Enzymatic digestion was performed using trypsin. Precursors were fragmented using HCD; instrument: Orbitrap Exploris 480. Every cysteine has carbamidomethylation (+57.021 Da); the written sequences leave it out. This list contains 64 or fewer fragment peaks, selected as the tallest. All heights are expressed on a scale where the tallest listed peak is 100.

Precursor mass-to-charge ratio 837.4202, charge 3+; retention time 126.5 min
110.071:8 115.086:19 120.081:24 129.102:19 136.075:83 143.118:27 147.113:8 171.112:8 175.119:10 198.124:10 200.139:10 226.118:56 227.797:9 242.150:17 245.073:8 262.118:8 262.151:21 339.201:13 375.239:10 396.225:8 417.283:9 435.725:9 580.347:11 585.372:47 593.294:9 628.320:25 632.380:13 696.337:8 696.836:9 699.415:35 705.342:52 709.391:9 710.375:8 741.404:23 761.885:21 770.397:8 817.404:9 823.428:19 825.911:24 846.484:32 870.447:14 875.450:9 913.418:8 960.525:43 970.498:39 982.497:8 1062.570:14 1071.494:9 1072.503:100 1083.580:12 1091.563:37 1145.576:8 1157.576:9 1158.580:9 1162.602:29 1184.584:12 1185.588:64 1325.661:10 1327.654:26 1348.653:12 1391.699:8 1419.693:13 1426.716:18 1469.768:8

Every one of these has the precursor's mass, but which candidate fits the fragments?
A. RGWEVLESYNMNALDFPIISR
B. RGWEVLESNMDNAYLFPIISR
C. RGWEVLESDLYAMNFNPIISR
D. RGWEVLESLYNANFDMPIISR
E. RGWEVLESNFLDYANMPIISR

Candidate C: RGWEVLESDLYAMNFNPIISR.

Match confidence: very strong, 99%
Fragment annotation: 120.081 (Imm-F) | 136.075 (Imm-Y) | 175.119 (y(1)) | 262.118 (internal NF) | 262.151 (y(2)) | 375.239 (y(3)) | 435.725 (b(7)^2+) | 585.372 (y(5)) | 593.294 (b(10)^2+) | 628.320 (b(5)) | 699.415 (y(6)) | 741.404 (b(6)) | 846.484 (y(7)) | 870.447 (b(7)) | 960.525 (y(8)) | 982.497 (y(17)-18^2+) | 1072.503 (b(9)) | 1091.563 (y(9)) | 1145.576 (y(10)-17) | 1162.602 (y(10)) | 1185.588 (b(10)) | 1325.661 (y(11)) | 1348.653 (b(11)) | 1391.699 (a(12)) | 1419.693 (b(12))